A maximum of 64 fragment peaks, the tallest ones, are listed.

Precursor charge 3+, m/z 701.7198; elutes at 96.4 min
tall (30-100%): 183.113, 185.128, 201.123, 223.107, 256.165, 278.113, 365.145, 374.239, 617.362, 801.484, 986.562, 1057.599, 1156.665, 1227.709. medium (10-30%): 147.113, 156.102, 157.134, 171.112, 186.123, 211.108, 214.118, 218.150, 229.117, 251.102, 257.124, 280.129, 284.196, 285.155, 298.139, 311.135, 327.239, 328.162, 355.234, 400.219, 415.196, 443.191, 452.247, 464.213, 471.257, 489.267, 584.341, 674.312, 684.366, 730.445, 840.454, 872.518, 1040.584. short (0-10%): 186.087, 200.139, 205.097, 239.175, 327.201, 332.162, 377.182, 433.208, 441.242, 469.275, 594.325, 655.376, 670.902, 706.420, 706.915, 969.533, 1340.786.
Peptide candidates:
1. EVSYNVALAVANAAIKDGVAK	99%
Elemental formula: C93H155N25O30; Cleavages seen: 15 of 20; Measured neutral mass: 2102.138 Da; Stretches of unproven order: E1-V2, S3-V6, G18-V19
Peak annotations: 201.123 = a2, 1057.599 = y11, 223.107 = internal SY-CO, 1156.665 = y12, 1227.709 = y13, 256.165 = internal ALA, 374.239 = y4, 986.562 = y10, 185.128 = internal AL, 365.145 = internal SYN, 278.113 = internal YN, 801.484 = y8, 617.362 = y6, 285.155 = internal NVA, 214.118 = internal NV, 872.518 = y9, 730.445 = y7, 674.312 = b6-H2O, 251.102 = internal SY, 298.139 = b3-H2O, 218.150 = y2, 211.108 = b2-H2O, 489.267 = y5, 157.134 = internal AL-CO, 257.124 = internal ANA, 171.112 = internal VA, 284.196 = internal VAL, 186.123 = internal NV-CO, 471.257 = y5-H2O, 355.234 = internal VALA, 1040.584 = y11-NH3, 147.113 = y1, 229.117 = b2, 328.162 = internal ANAA, 400.219 = internal KDGV, 464.213 = internal VSYN, 186.087 = internal AN, 1340.786 = y14, 670.902 = y14²⁺, 200.139 = y2-H2O, 377.182 = internal YNV, 969.533 = y10-NH3, 706.420 = y15²⁺

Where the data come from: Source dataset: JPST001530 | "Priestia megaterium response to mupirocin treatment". The sample was prepared from Priestia megaterium NBRC 15308 = ATCC 14581. Experimental condition: strain: NBRC 15308 (ATCC 14581). enzyme=trypsin. Instrument | Q Exactive.